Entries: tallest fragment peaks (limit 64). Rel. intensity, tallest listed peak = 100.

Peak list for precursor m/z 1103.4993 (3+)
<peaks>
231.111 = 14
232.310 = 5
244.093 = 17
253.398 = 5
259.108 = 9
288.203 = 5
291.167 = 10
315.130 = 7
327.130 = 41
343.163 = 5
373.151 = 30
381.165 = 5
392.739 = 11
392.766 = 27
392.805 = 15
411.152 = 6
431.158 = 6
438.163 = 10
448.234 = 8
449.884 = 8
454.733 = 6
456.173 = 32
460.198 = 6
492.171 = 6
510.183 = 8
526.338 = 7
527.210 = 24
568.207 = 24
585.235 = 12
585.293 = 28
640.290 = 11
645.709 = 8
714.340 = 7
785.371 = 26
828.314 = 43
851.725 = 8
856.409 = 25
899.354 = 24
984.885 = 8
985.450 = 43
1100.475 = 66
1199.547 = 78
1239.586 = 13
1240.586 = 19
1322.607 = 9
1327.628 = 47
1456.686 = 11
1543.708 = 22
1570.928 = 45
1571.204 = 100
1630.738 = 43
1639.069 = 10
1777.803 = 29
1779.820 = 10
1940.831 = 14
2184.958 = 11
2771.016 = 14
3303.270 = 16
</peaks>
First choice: (-17.03)-QFNPDNEALINEYFSSEKVDEAAEHC(+57.02)LR
Probability correct: 99%
PTMs: cyclisation to pyroglutamate on the N-terminus and carbamidomethylation on C26
Theoretical neutral mass: 3307.4728 Da
Matched intensity: 63%
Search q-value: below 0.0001
Source protein: Uncharacterized protein (A0A5K4F889)
Order not shown by the fragments: Q1-F2, P4-D5, N6-E7, L9-Y13, L27-R28
Peak annotations: a2 at 231.111 | int. NE at 244.093 | b2 at 259.108 | y2 at 288.203 | int. NEA at 315.130 | int. NPD at 327.130 | b3 at 373.151 | y3 at 448.234 | int. PDNE at 456.173 | int. EYFS at 527.210 | b5-NH3 at 568.207 | b5 at 585.235 | y4 at 585.293 | int. PDNEAL at 640.290 | y5 at 714.340 | y6 at 785.371 | b7 at 828.314 | y7 at 856.409 | b8 at 899.354 | y8 at 985.450 | y9 at 1100.475 | y10 at 1199.547 | y11 at 1327.628 | y12 at 1456.686 | y13 at 1543.708 | y14 at 1630.738 | y15 at 1777.803

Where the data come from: Organism(s): Schistosoma mansoni. Experimental condition: material: esophageal fragment; time: adult, 45 days after mouse infection. Proteolysis was carried out with trypsin.